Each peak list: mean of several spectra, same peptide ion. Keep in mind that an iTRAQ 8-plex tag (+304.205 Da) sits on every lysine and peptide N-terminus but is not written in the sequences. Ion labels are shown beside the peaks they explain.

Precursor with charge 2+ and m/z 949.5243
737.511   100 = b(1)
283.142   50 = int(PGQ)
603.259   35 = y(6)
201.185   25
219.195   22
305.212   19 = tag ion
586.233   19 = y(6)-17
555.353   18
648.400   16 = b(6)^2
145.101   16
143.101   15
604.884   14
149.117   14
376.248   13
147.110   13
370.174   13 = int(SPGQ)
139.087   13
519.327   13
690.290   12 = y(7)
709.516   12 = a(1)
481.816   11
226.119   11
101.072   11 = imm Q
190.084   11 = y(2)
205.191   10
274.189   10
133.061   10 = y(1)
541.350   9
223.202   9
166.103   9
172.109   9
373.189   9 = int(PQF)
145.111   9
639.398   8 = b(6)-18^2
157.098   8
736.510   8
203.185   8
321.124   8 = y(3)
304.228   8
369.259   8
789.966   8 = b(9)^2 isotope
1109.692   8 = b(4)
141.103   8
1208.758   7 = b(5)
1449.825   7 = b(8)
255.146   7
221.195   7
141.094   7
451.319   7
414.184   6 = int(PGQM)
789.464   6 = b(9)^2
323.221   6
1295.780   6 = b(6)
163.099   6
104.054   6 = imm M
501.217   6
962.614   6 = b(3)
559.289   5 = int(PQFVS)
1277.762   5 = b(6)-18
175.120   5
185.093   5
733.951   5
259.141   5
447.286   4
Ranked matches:
- KPQFVSPGQMGN (99%)
Mods: only the fixed ones; Theoretical neutral mass: 1897.0341 Da; Protein match: 2-dehydro-3-deoxyphosphooctonate aldolase (kdsA, P0A715); Location: 139-150; Protein's organism: Escherichia coli

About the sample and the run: Sample origin: Escherichia coli. Dissociation method: HCD.